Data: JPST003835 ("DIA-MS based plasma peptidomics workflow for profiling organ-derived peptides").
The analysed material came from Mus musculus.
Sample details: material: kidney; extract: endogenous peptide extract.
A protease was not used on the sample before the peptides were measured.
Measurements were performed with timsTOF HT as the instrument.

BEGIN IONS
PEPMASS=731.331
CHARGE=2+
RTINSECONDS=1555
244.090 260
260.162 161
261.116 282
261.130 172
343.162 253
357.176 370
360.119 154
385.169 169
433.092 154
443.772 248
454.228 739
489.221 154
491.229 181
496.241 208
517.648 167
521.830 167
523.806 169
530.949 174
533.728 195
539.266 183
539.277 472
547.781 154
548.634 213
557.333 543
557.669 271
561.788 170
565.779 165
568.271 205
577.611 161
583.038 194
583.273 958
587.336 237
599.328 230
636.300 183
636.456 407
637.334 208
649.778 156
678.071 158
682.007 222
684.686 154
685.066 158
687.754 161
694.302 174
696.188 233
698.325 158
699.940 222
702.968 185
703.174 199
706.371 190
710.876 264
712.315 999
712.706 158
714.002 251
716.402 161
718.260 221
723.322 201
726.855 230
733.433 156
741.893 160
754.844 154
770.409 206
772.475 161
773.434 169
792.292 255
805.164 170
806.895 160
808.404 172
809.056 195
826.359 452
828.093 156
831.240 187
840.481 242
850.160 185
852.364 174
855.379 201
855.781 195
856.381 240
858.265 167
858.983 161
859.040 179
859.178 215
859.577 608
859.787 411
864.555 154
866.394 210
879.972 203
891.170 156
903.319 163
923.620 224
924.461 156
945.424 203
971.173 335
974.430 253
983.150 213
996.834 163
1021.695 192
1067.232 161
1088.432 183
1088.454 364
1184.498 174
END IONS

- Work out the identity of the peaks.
  * 261.12 = y2+
* 636.30 = y5+
* 454.23 = b4+
* 583.27 = b5+
* 712.32 = b6+
* 826.36 = b7+
* 1088.45 = b9+
* 244.09 = y2-NH3+
* 357.18 = y3-NH3+
* 694.30 = b6-H2O+
* 343.16 = DIN internal

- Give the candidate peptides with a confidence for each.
  PDLQEENFDINQ
Estimated confidence: very strong, 99%
Also possible: nothing close

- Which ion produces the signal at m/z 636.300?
  The peak at m/z 636.300 is the ion y5+, which here means the last 5 residues (FDINQ), charge 1+.

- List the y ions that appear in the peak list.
  y2 and y5.

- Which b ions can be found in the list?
  b4, b5, b6, b7 and b9.

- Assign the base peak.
  m/z 712.315 is due to b6+, that is, the first 6 residues (PDLQEE), charge 1+.